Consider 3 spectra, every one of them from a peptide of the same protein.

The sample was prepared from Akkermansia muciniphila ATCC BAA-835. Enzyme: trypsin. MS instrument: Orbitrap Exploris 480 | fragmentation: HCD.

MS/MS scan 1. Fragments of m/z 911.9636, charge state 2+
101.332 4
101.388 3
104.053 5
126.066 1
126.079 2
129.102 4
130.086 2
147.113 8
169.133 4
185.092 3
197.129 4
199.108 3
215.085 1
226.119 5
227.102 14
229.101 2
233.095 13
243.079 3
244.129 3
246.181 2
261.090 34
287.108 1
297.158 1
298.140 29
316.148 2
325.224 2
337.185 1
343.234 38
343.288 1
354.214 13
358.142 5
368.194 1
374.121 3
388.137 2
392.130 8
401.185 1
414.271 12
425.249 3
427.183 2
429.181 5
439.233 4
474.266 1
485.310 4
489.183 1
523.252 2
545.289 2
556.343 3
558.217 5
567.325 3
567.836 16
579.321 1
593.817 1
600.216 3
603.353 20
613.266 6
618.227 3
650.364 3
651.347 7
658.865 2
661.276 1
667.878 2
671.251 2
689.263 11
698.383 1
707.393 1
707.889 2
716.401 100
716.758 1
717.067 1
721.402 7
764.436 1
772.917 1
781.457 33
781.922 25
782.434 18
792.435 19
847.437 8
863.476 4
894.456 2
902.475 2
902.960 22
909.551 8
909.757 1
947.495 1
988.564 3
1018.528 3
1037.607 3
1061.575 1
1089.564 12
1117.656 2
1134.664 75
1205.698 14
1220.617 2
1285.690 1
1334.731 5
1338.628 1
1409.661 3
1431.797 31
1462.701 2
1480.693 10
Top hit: EMMPEAPQKPQAAAPVK [99%]
Labelled peaks:
104.053 immonium M
129.102 y(1)-H2O
130.086 y(1)-NH3
147.113 y(1)
169.133 int. PV-CO
197.129 int. PV
199.108 int. PE-CO
226.119 int. PQ
227.102 int. PE
229.101 int. MP
233.095 a(2)
243.079 b(2)-H2O
246.181 y(2)
261.090 b(2)
297.158 int. APQ
298.140 int. PEA
325.224 y(3)-H2O
343.234 y(3)
354.214 int. PQK
358.142 int. MPE
368.194 int. PQAA
374.121 b(3)-H2O
392.130 b(3)
414.271 y(4)
425.249 int. APQK
429.181 int. MPEA
439.233 int. PQAAA
485.310 y(5)
489.183 b(4)
523.252 int. PEAPQ
556.343 y(6)
567.836 y(11)(2+)
579.321 int. PQKPQ
600.216 b(5)-H2O
603.353 y(12)(2+)
618.227 b(5)
650.364 int. PQKPQA
651.347 int. PEAPQK
658.865 y(13)-H2O(2+)
667.878 y(13)(2+)
671.251 b(6)-H2O
689.263 b(6)
707.393 y(14)-H2O(2+)
707.889 y(14)-NH3(2+)
716.401 y(14)(2+)
764.436 y(8)-NH3
772.917 y(15)-H2O(2+)
781.457 y(8)
781.922 y(15)(2+)
847.437 y(16)(2+)
902.960 prec-H2O(2+)
909.551 y(9)
1037.607 y(10)
1134.664 y(11)
1205.698 y(12)
1334.731 y(13)
1338.628 b(12)
1409.661 b(13)
1431.797 y(14)
1480.693 b(14)

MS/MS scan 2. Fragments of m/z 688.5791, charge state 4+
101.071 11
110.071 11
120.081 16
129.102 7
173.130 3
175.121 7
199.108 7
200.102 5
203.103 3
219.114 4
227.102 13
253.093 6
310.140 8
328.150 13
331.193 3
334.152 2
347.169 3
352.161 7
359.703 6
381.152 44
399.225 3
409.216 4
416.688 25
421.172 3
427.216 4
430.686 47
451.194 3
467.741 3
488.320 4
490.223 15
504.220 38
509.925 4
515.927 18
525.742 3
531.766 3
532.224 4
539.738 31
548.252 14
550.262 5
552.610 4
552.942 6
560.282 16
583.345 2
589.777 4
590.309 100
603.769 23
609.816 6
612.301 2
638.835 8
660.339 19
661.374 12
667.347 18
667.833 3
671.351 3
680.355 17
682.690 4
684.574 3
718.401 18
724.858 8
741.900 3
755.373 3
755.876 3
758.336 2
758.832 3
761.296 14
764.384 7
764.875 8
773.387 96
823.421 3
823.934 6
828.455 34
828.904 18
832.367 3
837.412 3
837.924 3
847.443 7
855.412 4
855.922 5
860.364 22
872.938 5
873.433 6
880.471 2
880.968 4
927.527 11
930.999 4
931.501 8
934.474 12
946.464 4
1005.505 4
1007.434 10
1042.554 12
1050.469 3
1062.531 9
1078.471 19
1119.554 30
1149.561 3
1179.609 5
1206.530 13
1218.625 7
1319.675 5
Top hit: HEQHGGDVFAQPETVGGASEGPFNKR [99%]
Labelled peaks:
101.071 immonium Q
110.071 immonium H
120.081 immonium F
175.121 y(1)
199.108 int. PE-CO
200.102 int. AQ
219.114 int. FA
227.102 int. PE
310.140 int. PET-H2O
328.150 int. PET
331.193 y(5)(2+)
347.169 int. FAQ
359.703 y(6)(2+)
381.152 b(7)(2+)
427.216 int. PETV
430.686 b(8)(2+)
467.741 y(8)(2+)
504.220 b(9)(2+)
515.927 y(15)(3+)
531.766 y(10)(2+)
532.224 b(4)
539.738 b(10)(2+)
560.282 y(11)(2+)
603.769 b(11)(2+)
609.816 y(12)(2+)
660.339 y(13)(2+)
661.374 y(5)
718.401 y(6)
724.858 y(14)(2+)
758.336 b(14)-H2O(2+)
758.832 b(14)-NH3(2+)
761.296 b(7)
764.384 y(15)-H2O(2+)
764.875 y(15)-NH3(2+)
773.387 y(15)(2+)
828.904 y(16)-NH3(2+)
832.367 a(8)
837.412 y(16)(2+)
847.443 y(7)
860.364 b(8)
872.938 y(17)(2+)
873.433 y(17)(2+) isotope
934.474 y(8)
946.464 y(18)(2+)
1005.505 y(9)
1007.434 b(9)
1050.469 a(10)
1062.531 y(10)
1078.471 b(10)
1119.554 y(11)
1206.530 b(11)
1218.625 y(12)
1319.675 y(13)

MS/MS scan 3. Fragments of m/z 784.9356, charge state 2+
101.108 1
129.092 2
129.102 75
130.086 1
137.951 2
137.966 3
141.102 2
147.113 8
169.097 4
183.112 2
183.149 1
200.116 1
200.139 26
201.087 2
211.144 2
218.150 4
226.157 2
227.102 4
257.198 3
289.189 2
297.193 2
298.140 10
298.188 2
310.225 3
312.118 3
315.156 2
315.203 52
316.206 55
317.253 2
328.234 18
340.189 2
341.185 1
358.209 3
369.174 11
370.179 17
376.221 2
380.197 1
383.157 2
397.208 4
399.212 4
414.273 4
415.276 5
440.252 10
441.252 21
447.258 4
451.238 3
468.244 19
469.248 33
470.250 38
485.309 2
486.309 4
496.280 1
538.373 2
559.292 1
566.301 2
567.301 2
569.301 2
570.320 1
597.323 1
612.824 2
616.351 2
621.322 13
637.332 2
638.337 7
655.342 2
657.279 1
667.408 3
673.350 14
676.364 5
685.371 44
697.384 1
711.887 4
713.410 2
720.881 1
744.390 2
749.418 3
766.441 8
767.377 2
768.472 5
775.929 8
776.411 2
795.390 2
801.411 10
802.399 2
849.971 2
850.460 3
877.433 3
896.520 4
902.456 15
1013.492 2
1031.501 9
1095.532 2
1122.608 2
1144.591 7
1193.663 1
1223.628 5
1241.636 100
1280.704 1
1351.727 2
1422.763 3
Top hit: AKKPLETGAPEASAAK [99%]
Labelled peaks:
101.108 immonium K
129.102 y(1)-H2O
130.086 y(1)-NH3
141.102 int. AP-CO
147.113 y(1)
169.097 int. AP
183.112 b(2)-NH3
183.149 int. PL-CO
200.139 b(2)
201.087 int. EA
211.144 int. PL
218.150 y(2)
226.157 int. KP
227.102 int. PE
257.198 int. KK
289.189 y(3)
298.140 int. APE
310.225 b(3)-H2O
328.234 b(3)
340.189 int. PLE
358.209 y(4)-H2O
369.174 int. APEA
376.221 y(4)
440.252 b(9)-NH3(2+)
447.258 y(5)
538.373 b(5)
597.323 b(12)(2+)
621.322 y(13)(2+)
655.342 y(7)-H2O
667.408 b(6)
673.350 y(7)
676.364 b(14)(2+)
685.371 y(14)(2+)
711.887 b(15)(2+)
744.390 y(8)
749.418 y(15)(2+)
768.472 b(7)
775.929 prec-H2O(2+)
776.411 prec-NH3(2+)
801.411 y(9)
896.520 b(9)
902.456 y(10)
1013.492 y(11)-H2O
1031.501 y(11)
1122.608 b(11)
1144.591 y(12)
1193.663 b(12)
1223.628 y(13)-H2O
1241.636 y(13)
1280.704 b(13)
1351.727 b(14)
1422.763 b(15)

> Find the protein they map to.
Uncharacterized protein (Amuc_1129, B2UR70).

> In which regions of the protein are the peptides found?
AKKPLETGAPEASAAK (2-17), EMMPEAPQKPQAAAPVK (106-122), HEQHGGDVFAQPETVGGASEGPFNKR (140-165).

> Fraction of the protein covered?
Coverage = 59/273 residues = 22%.